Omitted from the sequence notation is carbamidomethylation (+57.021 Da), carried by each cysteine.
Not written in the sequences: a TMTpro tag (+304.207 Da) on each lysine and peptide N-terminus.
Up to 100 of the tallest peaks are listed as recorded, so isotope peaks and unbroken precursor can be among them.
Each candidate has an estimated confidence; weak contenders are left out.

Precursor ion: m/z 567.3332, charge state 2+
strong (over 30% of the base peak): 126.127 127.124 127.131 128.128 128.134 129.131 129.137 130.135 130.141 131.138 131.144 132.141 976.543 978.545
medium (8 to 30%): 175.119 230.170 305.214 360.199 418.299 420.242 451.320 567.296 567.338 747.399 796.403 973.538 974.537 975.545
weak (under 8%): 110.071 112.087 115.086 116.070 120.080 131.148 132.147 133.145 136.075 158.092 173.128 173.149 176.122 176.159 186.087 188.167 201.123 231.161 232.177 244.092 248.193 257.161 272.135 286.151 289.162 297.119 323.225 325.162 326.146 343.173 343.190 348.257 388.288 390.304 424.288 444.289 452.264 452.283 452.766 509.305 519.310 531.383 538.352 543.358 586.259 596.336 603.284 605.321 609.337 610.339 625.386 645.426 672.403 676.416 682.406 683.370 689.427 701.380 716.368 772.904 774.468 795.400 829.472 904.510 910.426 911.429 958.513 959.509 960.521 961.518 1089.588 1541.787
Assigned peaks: y1 = 175.119, y3 = 360.199, y5 = 603.284, y6 = 716.368, b1 = 418.299, b2 = 531.383, b3 = 645.426, b4 = 774.468, y1-17 = 158.092, y2-17 = 286.151, y3-17 = 343.173, y5-17 = 586.259, a1 = 390.304, immonium R-17 = 112.087, intact tag = 305.214, reporter ion = 126.127, reporter ion = 127.124, reporter ion = 127.131, reporter ion = 128.128, reporter ion = 128.134, reporter ion = 129.131, reporter ion = 129.137, reporter ion = 130.135, reporter ion = 130.141, reporter ion = 131.138, reporter ion = 131.144, reporter ion = 131.148, reporter ion = 132.141, reporter ion = 132.147, reporter ion = 133.145, y1+i = 176.122
Top hit: LLNEGQR, very strong, 98%
Elemental formula: C42[13C]7H85N13[15N]2O15
Error: -0.6 ppm
Intensity explained: 73%
Cleavages seen: 5 of 6
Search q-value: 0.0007
Protein's organism: Mus musculus
Stretches of unproven order: G5-Q6

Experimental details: Sampled organism(s): Mus musculus. Sample details: material: chondrocytes; extract: total protein (unenriched); fraction: 04. enzyme=trypsin. Mass spectrometer used: Orbitrap Fusion Lumos.